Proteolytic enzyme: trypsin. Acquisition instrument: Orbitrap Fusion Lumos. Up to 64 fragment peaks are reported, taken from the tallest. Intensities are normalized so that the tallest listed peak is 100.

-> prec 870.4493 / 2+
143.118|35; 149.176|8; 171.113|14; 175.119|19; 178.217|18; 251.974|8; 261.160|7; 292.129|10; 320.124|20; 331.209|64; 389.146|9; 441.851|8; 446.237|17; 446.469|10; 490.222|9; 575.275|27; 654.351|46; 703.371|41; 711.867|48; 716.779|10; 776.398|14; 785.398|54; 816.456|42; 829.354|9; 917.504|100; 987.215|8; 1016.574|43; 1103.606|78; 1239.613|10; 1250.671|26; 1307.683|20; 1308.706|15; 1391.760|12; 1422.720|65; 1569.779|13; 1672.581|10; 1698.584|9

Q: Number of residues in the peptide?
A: The peptide is 16 residues long.

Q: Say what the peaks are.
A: 175.119 y1 | 331.209 y3 | 446.237 y4 | 575.275 y5 | 703.371 y6 | 816.456 y7 | 917.504 y8 | 1016.574 y9 | 1103.606 y10 | 1250.671 y11 | 1307.683 y12 | 654.351 y12^2 | 1422.720 y13 | 711.867 y13^2 | 1569.779 y14 | 785.398 y14^2 | 171.113 b2 | 490.222 b5 | 776.398 y14-H2O^2 | 143.118 a2 | 261.160 internal IF | 292.129 internal GFS | 320.124 internal FN(+0.98)G

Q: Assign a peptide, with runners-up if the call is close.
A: {"GIFN(+0.98)GFSVTLKEDGVR": "almost certain, 99%"}

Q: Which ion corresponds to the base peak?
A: The m/z 917.504 peak is y8, meaning the last 8 residues (TLKEDGVR), charge 1+.

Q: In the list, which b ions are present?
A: b2 and b5.